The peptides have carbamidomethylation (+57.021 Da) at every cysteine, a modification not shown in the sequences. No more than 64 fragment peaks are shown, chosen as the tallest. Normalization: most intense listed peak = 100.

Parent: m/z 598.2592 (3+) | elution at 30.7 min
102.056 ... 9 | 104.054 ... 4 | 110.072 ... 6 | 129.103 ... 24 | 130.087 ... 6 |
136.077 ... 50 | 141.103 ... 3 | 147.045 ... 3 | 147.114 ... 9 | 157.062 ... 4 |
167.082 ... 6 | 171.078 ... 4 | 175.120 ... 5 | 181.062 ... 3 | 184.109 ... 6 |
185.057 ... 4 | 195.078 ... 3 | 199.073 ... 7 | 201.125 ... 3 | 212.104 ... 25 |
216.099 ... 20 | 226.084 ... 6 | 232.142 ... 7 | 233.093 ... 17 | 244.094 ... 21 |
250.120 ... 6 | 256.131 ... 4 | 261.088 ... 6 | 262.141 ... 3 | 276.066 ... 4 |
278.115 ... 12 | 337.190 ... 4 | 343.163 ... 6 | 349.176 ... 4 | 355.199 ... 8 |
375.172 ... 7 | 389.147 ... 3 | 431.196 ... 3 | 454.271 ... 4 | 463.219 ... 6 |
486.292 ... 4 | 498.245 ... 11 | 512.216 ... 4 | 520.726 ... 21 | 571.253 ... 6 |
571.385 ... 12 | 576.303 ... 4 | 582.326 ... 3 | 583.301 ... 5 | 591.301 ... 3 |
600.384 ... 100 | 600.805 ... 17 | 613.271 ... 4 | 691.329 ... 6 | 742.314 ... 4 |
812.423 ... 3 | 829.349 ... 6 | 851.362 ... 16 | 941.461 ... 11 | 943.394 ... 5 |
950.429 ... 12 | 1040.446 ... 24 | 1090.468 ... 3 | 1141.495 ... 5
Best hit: YNPNYTPNSEDHEGR - 99%
Formula: C75H105N23O29
Error: +6.1 ppm
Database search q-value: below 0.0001
Protein: Selenoprotein O (CAALFM_C110730WA, A0A1D8PF26)
Organism: Candida albicans
Measured neutral mass: 1791.756 Da
Residues the ladder does not order: Y1-N2, N4-Y5, H12-E13
What each peak is:
| m/z | ion |
|---|---|
| 102.056 | imm E |
| 110.072 | imm H |
| 136.077 | imm Y |
| 175.120 | y1 |
| 232.142 | y2 |
| 250.120 | a2 |
| 261.088 | b2-NH3 |
| 278.115 | b2 |
| 375.172 | b3 |
| 498.245 | y4 |
| 512.216 | y9-NH3^2+ |
| 520.726 | y9^2+ |
| 571.253 | y10^2+ |
| 613.271 | y5 |
| 742.314 | y6 |
| 829.349 | y7 |
| 943.394 | y8 |
| 1040.446 | y9 |
| 1141.495 | y10 |

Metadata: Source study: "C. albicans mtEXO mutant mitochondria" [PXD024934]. The sample was taken from Candida albicans. Sample conditions: material: isolated mitochondria; extract: FASP trypsin digest. The proteins were cleaved with trypsin. Instrument used: LTQ Orbitrap Elite. Fragmentation used: HCD.